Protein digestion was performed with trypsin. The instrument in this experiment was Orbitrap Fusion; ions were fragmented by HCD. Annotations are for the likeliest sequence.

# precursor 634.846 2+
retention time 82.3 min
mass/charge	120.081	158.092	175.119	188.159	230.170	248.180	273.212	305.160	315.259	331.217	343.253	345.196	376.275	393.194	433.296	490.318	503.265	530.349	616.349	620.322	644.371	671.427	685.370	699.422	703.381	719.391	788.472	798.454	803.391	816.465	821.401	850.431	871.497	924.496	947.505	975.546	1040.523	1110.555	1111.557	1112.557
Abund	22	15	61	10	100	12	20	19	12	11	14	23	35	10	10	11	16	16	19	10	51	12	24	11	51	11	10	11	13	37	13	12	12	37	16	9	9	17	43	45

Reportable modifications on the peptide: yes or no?
Yes; a TMT 6/10/11-plex tag on the N-terminus.

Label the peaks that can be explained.
ion	m/z
F immonium	120.08
y1-NH3	158.09
y1	175.12
tag ion	230.17
y2-NH3	305.16
b1	345.20
b3	503.27
b4	616.35
b5-H2O	685.37
b5	703.38
a6	788.47
b6-H2O	798.45
b6	816.47
y8	924.50
b7	947.51

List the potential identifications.
[TMT6plex]-DGTLSLMFR
How sure: very high